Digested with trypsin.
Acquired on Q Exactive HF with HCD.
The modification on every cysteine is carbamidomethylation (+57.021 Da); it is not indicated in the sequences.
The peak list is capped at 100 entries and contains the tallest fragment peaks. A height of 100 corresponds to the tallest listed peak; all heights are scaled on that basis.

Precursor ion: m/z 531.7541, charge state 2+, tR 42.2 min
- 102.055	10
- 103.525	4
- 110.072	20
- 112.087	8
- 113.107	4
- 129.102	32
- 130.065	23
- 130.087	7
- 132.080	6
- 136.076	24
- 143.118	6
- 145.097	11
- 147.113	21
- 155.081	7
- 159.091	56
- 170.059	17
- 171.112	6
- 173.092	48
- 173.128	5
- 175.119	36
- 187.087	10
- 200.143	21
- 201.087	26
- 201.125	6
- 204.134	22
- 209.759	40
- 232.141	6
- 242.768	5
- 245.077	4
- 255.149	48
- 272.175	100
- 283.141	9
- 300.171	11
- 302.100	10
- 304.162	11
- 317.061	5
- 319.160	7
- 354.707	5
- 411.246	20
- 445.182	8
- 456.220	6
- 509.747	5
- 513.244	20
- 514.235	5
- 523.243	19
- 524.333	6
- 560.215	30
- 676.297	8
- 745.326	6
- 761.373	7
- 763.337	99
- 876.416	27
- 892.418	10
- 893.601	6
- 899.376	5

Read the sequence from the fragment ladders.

At charge 2+, a precursor m/z of 531.7541 gives a neutral mass of 1061.494 Da.

Reading from the C-terminal end, the y series starts at water plus a proton (19.018):
y1 147.113: +128.095 = K
y2 204.134: +57.021 = G
y3 319.160: +115.026 = D
y4 456.220: +137.060 = H
y5 513.244: +57.024 = G
y6 676.297: +163.053 = Y
y7 763.337: +87.040 = S
y8 876.416: +113.079 = L/I
Intact peptide (MH+) less the final y ion: 186.08 = W

Matched to WLSYGHDGK, 1061.493 Da calc. The mass differences alone cannot distinguish L from I.

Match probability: 0.99
Labelled peaks:
m/z 147.113: y1
m/z 204.134: y2
m/z 319.160: y3
m/z 456.220: y4
m/z 513.244: y5
m/z 676.297: y6
m/z 763.337: y7
m/z 876.416: y8
m/z 300.171: b2
m/z 129.102: y1-H2O
m/z 130.087: y1-NH3
m/z 745.326: y7-H2O
m/z 272.175: a2
m/z 523.243: prec-NH3^2
m/z 173.128: int LS-CO
m/z 201.125: int LS
m/z 445.182: int SYGH
m/z 110.072: imm(H)
m/z 136.076: imm(Y)
m/z 159.091: imm(W)